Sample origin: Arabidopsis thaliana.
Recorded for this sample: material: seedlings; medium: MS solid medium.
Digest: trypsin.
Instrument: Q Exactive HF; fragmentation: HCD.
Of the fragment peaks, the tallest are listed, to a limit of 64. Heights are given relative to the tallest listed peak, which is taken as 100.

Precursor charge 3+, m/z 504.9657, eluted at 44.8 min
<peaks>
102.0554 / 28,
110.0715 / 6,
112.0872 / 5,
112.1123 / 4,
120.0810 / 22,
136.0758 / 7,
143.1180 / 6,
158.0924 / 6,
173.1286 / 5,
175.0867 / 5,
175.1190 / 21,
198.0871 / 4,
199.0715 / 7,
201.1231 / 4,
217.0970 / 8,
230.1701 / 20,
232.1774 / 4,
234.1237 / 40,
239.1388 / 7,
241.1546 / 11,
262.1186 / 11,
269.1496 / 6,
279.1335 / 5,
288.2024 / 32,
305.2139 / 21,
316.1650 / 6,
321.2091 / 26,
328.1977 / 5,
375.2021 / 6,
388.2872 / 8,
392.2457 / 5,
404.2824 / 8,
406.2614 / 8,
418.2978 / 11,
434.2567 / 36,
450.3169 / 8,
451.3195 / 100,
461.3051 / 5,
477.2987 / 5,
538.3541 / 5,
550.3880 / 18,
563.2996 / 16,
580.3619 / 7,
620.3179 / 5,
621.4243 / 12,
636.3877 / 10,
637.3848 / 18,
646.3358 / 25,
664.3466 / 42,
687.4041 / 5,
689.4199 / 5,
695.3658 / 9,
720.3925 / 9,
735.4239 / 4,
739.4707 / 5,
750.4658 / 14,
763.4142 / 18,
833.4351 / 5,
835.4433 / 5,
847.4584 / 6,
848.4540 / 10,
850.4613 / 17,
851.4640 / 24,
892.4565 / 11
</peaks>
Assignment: [+304.2071]-EETVEAVK[+304.2071] 99%
Modifications: a TMTpro tag on the N-terminus and a TMTpro tag on K8
Error: +4.0 ppm
Matched intensity: 42%
Bonds covered: 7 of 7
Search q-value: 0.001
Measured neutral mass: 1511.875 Da
Assigned peaks: {"102.0554": "Imm-E", "305.2139": "whole tag", "406.2614": "a1", "434.2567": "b1", "451.3195": "y1", "550.3880": "y2", "563.2996": "b2", "621.4243": "y3", "646.3358": "b3-H2O", "664.3466": "b3", "735.4239": "a4", "750.4658": "y4", "763.4142": "b4", "892.4565": "b5"}